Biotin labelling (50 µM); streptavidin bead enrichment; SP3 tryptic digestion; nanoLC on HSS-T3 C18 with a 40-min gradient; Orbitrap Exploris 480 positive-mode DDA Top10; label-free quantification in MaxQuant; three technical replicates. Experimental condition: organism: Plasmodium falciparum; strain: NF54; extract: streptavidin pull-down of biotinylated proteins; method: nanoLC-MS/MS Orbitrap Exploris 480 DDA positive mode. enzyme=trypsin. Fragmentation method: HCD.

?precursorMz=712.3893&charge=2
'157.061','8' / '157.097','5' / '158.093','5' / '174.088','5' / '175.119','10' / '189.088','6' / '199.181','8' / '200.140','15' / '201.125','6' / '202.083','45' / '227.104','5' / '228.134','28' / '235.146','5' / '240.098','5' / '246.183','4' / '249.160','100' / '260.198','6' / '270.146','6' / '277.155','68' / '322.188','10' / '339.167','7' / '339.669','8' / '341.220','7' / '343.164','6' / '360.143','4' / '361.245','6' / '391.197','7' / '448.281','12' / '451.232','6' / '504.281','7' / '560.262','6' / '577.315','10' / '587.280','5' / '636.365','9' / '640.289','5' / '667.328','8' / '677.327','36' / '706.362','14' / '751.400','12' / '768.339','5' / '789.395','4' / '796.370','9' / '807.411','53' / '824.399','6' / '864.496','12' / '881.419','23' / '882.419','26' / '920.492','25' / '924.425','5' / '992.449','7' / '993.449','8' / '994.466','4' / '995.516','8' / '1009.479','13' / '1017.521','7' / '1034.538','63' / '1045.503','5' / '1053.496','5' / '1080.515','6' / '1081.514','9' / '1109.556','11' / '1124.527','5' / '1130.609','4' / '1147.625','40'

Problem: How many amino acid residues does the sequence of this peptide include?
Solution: A total of 12 residues.

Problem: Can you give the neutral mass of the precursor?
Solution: It comes to 1422.764 Da, via (m/z − 1.00728) × 2.

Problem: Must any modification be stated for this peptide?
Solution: No modifications to list.

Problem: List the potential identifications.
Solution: YLINITEESTLK
Estimated probability: 99%

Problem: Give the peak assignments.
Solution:
- y2 +LK, 260.198
- y3 +T, 361.245
- y4 +S, 448.281
- y5 +E, 577.315
- y6 +E, 706.362
- y7 +T, 807.411
- y8 +I, 920.492
- y9 +N, 1034.538
- y10 +I, 1147.625
- b2 +YL, 277.155
- b4 +IN, 504.281
- y7-H2O, 789.395
- y9-NH3, 1017.521
- a2, 249.160
- internal-ST, 189.088
- internal-IN-CO, 200.140
- internal-IN, 228.134
- internal-LIN, 341.220
- internal-TEE, 360.143
Apparently also in the isolation window: GVMEHLEQQAQGFPEEFR/3 at m/z 711.34, with b2 157.097, y1 175.119, y2 322.188, y3 451.232, b6 667.328, y5 677.327, b7 796.370, y6 824.399, y7 881.419, b8 924.425, y8 1009.479, y9 1080.515